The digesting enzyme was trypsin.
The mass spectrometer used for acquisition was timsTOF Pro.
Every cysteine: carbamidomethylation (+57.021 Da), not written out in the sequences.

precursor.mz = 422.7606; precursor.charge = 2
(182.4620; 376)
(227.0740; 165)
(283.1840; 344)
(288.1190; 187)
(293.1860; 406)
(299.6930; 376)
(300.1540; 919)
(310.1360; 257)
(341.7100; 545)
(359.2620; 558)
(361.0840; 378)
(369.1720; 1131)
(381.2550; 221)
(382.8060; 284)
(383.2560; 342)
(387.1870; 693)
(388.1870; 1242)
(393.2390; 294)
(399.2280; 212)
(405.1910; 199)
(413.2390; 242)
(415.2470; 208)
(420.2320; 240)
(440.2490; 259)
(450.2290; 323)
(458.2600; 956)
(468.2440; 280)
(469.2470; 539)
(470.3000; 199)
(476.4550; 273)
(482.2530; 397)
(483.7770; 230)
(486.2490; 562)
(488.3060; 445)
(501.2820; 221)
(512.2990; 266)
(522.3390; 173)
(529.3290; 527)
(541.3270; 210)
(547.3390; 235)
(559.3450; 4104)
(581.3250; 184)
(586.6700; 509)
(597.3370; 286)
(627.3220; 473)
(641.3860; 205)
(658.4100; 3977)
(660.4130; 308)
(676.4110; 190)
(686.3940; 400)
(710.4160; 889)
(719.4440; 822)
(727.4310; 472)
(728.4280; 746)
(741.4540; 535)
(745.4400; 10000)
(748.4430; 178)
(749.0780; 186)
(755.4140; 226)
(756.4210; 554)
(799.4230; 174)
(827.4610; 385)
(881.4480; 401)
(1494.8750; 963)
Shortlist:
* VSVAEVLK (prob. 99%)
PTMs: none
Molecular formula: C38H69N9O12
Calculated monoisotopic mass: 843.5066 Da
Share of listed intensity explained: 55%
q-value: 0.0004
Observed mass: 843.507 Da
Assigned peaks: internal VAE (300.15), y3+ (359.26), internal SVAE (387.19), internal AEVL (413.24), a5+ (458.26), b5-H2O+ (468.24), y4-H2O+ (470.30), b5+ (486.25), y4+ (488.31), y5-H2O+ (541.33), y5+ (559.35), y6-NH3+ (641.39), y6+ (658.41), y7-H2O+ (727.43), y7+ (745.44)